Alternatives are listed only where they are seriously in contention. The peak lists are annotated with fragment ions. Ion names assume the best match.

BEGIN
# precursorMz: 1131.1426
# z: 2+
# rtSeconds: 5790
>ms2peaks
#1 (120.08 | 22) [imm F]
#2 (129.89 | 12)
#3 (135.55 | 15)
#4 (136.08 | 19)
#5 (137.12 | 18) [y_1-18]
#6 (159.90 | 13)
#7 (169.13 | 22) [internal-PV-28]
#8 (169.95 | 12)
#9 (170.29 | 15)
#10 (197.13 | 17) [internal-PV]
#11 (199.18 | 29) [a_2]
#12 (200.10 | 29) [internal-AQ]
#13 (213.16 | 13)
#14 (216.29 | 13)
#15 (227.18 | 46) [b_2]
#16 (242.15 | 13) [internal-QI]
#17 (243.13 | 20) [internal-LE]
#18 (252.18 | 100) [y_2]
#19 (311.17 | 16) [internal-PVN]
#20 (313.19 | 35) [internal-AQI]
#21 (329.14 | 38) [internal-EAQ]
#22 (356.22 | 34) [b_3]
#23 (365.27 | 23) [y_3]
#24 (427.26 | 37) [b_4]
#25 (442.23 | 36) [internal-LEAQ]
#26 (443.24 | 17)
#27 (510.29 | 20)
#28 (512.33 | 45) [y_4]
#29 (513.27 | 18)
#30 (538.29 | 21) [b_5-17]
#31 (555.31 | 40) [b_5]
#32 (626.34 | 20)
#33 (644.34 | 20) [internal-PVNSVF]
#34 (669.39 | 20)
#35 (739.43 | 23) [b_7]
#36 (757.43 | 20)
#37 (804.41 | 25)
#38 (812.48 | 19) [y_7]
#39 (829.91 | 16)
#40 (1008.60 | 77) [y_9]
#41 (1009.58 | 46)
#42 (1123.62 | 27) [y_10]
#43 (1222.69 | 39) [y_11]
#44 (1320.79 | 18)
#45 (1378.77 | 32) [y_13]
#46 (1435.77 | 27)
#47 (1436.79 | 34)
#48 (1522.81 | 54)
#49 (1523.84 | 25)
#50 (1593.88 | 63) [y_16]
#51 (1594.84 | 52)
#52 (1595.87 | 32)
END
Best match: LLEAQIASGGVVDPVNSVFLPK[Label:13C(6)15N(2)]
Confidence in the match: 90%
PTMs: a heavy SILAC label on K22
Elemental formula: C97[13C]6H169N23[15N]2O31
Theoretical neutral mass: 2260.2558 Da
Share of listed intensity explained: 63%
Taxon: Homo sapiens
Precursor neutral mass: 2260.271 Da
Stretches of unproven order: S8-G9, G10-V11, P14-V15, N16-V18, P21-K22

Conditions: Sample organism: Homo sapiens. Conditions of this sample: strain: SNU-1; material: cells; health: stomach cancer; fraction: fraction 7. Protein digestion was performed with trypsin. The measurements used Q Exactive as the mass spectrometer and HCD for fragmentation.